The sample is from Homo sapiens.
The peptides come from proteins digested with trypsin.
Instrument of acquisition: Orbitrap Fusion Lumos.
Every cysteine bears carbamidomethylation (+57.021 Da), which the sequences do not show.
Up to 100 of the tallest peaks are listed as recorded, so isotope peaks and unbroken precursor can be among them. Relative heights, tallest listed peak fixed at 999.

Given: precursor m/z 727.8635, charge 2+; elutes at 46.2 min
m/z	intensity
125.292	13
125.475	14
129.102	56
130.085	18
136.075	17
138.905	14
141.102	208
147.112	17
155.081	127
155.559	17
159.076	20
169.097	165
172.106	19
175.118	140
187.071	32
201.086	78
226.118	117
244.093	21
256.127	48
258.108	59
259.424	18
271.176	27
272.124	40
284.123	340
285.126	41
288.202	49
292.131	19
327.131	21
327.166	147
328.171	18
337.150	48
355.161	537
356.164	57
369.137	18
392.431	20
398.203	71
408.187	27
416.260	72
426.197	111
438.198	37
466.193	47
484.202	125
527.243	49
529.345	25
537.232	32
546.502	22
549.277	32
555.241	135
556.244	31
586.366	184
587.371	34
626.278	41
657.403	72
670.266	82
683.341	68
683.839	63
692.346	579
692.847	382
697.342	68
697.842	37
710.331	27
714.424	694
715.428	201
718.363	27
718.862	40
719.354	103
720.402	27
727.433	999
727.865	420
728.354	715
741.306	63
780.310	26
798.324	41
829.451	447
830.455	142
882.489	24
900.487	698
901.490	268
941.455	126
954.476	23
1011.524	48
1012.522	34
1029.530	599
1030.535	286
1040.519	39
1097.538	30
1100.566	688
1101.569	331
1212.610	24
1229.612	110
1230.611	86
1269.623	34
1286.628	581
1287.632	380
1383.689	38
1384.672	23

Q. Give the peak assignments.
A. y1 at 175.118, y2 at 288.202, y3 at 416.260, y4 at 529.345, y5 at 586.366, y6 at 657.403, y7 at 714.424, y8 at 829.451, y9 at 900.487, y10 at 1029.530, y11 at 1100.566, y12 at 1229.612, y13 at 1286.628, y14 at 1383.689, y14(2+) at 692.346, b2 at 169.097, b3 at 226.118, b4 at 355.161, b5 at 426.197, b6 at 555.241, b7 at 626.278, b8 at 741.306, b9 at 798.324, y2-17 at 271.176, y10-18 at 1011.524, y14-18(2+) at 683.341, b4-18 at 337.150, b5-18 at 408.187, b6-18 at 537.232, b9-18 at 780.310, a2 at 141.102, a4 at 327.166, a5 at 398.203, a6 at 527.243, parent-18(2+) at 718.862, parent-17(2+) at 719.354, parent(2+) at 727.865, internal PG at 155.081, internal GE-28 at 159.076, internal GE at 187.071, internal EA at 201.086, internal ADG at 244.093, internal GEA at 258.108, internal AEA at 272.124, internal PGE at 284.123, internal PGEAE at 484.202, internal PGE M+1 at 285.126, a4 M+1 at 328.171, b4 M+1 at 356.164, b6 M+1 at 556.244, y5 M+1 at 587.371, y14-18(2+) M+1 at 683.839, y14(2+) M+1 at 692.847, y7 M+1 at 715.428, y8 M+1 at 830.455, y9 M+1 at 901.490, y10-18 M+1 at 1012.522, y10 M+1 at 1030.535, y11 M+1 at 1101.569, y12 M+1 at 1230.611, y13 M+1 at 1287.632

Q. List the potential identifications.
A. APGEAEADGAGLQLR (99%)